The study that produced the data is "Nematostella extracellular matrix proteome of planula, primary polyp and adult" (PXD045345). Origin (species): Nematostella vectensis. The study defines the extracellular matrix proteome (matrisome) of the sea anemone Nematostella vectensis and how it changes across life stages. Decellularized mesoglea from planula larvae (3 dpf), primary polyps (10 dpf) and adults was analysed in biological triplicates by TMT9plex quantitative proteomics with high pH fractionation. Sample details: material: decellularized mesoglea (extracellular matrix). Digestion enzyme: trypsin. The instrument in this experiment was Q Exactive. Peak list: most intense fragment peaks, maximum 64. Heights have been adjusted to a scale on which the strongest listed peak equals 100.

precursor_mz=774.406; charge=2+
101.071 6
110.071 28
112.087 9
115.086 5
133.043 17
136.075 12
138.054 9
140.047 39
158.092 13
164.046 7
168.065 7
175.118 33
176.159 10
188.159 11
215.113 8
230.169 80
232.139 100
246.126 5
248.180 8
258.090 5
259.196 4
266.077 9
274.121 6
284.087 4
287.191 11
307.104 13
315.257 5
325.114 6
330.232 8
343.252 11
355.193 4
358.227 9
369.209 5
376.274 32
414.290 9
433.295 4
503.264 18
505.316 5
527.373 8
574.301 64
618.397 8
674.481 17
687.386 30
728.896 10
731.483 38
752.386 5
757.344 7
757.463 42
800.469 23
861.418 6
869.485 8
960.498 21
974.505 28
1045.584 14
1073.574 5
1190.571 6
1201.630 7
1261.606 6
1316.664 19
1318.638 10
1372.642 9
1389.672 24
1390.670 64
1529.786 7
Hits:
1. [+229.1629]-GATDIIC[+57.0215]LQDGR [very strong]
Formula: C61[13C]4H111N18[15N]O22S
Matched intensity: 50%
Protein match: Uncharacterized protein (NEMVEDRAFT_v1g20166, A7SD35)
Protein positions: 579-590
Precursor neutral mass: 1546.797 Da
Order taken from the database: T3-D4
Annotated peaks:
y1 175.118
y2 232.139
y7 861.418
y8 974.505
y10 1190.571
y11 1261.606
b1 287.191
b2 358.227
b4 574.301
b5 687.386
b6 800.469
b7 960.498
b8 1073.574
b9 1201.630
b10 1316.664
y1-NH3 158.092
y2-NH3 215.113
a1 259.196
a2 330.232
a8 1045.584
imm Q 101.071
imm R-NH3 112.087
imm C(cam) 133.043
tag ion 230.169